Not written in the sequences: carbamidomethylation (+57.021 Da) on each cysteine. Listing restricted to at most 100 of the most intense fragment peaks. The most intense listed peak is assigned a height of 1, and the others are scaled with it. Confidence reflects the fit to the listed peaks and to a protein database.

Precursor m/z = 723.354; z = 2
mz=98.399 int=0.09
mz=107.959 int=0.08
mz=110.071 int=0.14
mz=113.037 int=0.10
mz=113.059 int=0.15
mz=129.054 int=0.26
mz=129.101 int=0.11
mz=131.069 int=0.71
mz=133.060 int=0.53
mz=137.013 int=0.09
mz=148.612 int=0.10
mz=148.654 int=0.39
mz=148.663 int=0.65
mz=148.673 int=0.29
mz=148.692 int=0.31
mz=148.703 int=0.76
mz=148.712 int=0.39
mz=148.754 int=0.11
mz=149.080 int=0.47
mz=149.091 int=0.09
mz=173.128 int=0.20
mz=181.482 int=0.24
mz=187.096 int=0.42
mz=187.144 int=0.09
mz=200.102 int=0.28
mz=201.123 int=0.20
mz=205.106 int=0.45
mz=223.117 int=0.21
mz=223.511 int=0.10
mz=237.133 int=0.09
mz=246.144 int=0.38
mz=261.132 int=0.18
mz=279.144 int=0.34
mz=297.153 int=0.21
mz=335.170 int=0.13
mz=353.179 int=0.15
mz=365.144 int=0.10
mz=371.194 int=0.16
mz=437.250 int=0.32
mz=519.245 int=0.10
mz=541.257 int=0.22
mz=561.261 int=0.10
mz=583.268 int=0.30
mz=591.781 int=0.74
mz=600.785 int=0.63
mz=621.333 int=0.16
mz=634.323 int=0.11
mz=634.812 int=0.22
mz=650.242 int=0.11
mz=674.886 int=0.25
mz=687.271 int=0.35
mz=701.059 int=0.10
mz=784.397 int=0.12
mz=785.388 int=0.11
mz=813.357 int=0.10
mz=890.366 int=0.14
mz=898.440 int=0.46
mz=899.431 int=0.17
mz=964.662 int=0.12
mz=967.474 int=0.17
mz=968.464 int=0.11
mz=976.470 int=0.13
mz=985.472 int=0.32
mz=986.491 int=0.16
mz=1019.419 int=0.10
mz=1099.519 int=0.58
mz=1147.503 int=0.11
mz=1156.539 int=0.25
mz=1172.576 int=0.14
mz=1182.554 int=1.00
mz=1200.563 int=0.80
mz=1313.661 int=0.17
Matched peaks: 110.071 (immonium H); 133.060 (y1); 173.128 (a2); 201.123 (b2); 246.144 (y2); 365.144 (internal-SYN); 437.250 (b4); 541.257 (b10-H2O++); 591.781 (b11-H2O++); 600.785 (b11++); 621.333 (b6); 784.397 (b7); 898.440 (b8); 985.472 (b9); 1099.519 (b10); 1182.554 (b11-H2O); 1200.563 (b11)
Matches: {"SIVHPSYNSNTLN": 0.99}
Modified residues: none | Elemental formula: C62H96N18O22 | Calculated mass: 1444.6947 Da | Explained intensity: 37% | Backbone bonds with an ion: 9 of 12 | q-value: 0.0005 | Source protein: Serine protease 1 (PRSS1, P00760) | Organism: Bos taurus | Cleavage: one end was not made by the enzyme

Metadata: organism=Homo sapiens. Protease used: trypsin. Spectra were acquired on Orbitrap Eclipse.